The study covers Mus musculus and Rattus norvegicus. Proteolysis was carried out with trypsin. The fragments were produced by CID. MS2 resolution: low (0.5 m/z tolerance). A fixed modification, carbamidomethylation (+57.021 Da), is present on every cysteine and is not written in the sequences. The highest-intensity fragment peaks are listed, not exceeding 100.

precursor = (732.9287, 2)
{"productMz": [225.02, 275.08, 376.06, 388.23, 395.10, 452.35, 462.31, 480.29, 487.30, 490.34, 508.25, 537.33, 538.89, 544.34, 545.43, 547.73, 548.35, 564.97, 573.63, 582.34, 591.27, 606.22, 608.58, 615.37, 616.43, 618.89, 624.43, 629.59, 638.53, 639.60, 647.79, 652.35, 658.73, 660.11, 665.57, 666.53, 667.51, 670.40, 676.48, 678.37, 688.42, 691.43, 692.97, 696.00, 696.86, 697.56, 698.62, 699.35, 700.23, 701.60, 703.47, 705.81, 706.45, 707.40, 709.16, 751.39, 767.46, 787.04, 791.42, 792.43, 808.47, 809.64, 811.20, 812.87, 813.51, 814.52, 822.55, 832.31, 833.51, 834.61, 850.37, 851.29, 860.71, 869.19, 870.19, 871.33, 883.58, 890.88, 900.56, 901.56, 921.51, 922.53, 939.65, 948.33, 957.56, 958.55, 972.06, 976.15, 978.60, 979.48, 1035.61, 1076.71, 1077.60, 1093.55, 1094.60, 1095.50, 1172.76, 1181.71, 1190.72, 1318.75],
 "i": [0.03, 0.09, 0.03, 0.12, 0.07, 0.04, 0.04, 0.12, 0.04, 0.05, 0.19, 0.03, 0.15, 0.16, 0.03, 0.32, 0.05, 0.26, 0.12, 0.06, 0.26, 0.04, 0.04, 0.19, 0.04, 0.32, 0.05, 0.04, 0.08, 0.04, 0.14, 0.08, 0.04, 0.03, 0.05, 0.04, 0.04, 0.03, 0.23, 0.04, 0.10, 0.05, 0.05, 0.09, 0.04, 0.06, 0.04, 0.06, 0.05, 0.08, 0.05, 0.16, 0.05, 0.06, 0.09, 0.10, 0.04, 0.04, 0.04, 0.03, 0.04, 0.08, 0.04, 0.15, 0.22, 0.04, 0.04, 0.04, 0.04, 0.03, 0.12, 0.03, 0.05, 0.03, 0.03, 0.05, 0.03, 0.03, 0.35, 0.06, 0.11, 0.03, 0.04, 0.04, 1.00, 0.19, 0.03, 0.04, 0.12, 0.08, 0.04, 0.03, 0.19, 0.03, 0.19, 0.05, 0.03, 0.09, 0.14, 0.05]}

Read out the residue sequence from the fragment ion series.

The precursor appears at m/z 732.9287 with charge 2+; its neutral mass is 1463.843 Da.

Reading from the C-terminal end, the y series starts at water plus a proton (19.018):
y? 275.08: +256.06 = maybe K/Q + K/Q
y? 388.23: +113.15 = L/I
y? 487.30: +99.07 = V
y? 544.34: +57.04 = G
y? 615.37: +71.03 = A
y? 813.51: +198.14 = a gap that fits P + T, or V + V (order open)
y? 900.56: +87.05 = S
y? 957.56: +57.00 = G
y? 1094.60: +137.04 = H
y? 1181.71: +87.11 = S
The gap from the last y ion to the whole peptide (MH+) is 283.14, which corresponds to a gap that fits P + W (order open)

The b ladder begins at 1.007 (a proton) and is read from the N-terminus:
b? 508.25: +507.24 = an unassigned stretch
b? 652.35: +144.10 = a gap that fits G + S (order open)
b? 751.39: +99.04 = V
b? 850.37: +98.98 = V
b? 921.51: +71.14 = A
b? 978.60: +57.09 = G
b? 1077.60: +99.00 = V
b? 1190.72: +113.12 = L/I
b? 1318.75: +128.03 = a gap that fits K/Q, or A + G (order open)
Subtracting water and the last b ion from MH+: 128.09 = K/Q

Partial sequence: <gap 283.14>SHGSVVAGVL<gap 128.03>(K/Q). Read L as L or I.

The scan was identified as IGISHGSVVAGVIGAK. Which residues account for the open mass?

283.14 = IGI (calculated 283.190)
128.03 = GA (calculated 128.059)
Total: 1463.846 Da calculated, 1463.843 Da from the precursor.

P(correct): 0.99
Fragment ions: 275.08 -> y(3) | 388.23 -> y(4) | 480.29 -> a(5) | 487.30 -> y(5) | 490.34 -> b(5)-18 | 508.25 -> b(5) | 537.33 -> a(6) | 538.89 -> y(12)-18^2 | 544.34 -> y(6) | 545.43 -> y(6) iso1 | 547.73 -> y(12)^2 | 591.27 -> y(13)^2 | 615.37 -> y(7) | 616.43 -> y(7) iso1 | 647.79 -> y(14)^2 | 652.35 -> b(7) | 676.48 -> y(15)^2 | 751.39 -> b(8) | 813.51 -> y(9) | 814.52 -> y(9) iso1 | 850.37 -> b(9) | 851.29 -> b(9) iso1 | 883.58 -> y(10)-17 | 900.56 -> y(10) | 901.56 -> y(10) iso1 | 921.51 -> b(10) | 922.53 -> b(10) iso1 | 939.65 -> y(11)-18 | 957.56 -> y(11) | 958.55 -> y(11) iso1 | 978.60 -> b(11) | 979.48 -> b(11) iso1 | 1076.71 -> y(12)-18 | 1077.60 -> b(12) | 1094.60 -> y(12) | 1095.50 -> y(12) iso1 | 1172.76 -> b(13)-18 | 1181.71 -> y(13) | 1190.72 -> b(13) | 1318.75 -> b(15)